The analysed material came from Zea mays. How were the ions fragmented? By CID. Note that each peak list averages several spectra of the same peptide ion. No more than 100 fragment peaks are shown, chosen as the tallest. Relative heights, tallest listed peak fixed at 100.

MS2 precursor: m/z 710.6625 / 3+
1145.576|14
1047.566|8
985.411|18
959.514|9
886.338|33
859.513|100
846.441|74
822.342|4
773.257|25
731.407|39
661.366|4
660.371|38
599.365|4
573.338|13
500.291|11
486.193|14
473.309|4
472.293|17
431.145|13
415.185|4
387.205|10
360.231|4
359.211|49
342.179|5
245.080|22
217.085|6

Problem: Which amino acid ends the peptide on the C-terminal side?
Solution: R, that is, arginine.

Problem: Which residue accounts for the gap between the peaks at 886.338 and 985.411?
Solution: The distance between the peaks is 99.073, which fits the residue mass of valine (V), 99.068.

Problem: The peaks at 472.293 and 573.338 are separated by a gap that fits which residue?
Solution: Spacing 101.045 -> threonine (T), residue mass 101.048.

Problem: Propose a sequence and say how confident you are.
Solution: AM[+15.9949]M[+15.9949]DEYLVGEIDASTIPSR
ID confidence: 99%

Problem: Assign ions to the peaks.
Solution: 846.441: y8; 359.211: y3; 731.407: y7; 660.371: y6; 886.338: b7; 773.257: b6; 245.080: internal DE; 985.411: b8; 472.293: y4; 1145.576: y11; 573.338: y5; 959.514: y9; 217.085: internal DE-CO; 342.179: y3-NH3; 661.366: y6 13C; 415.185: internal GEID; 822.342: b7-CH4SO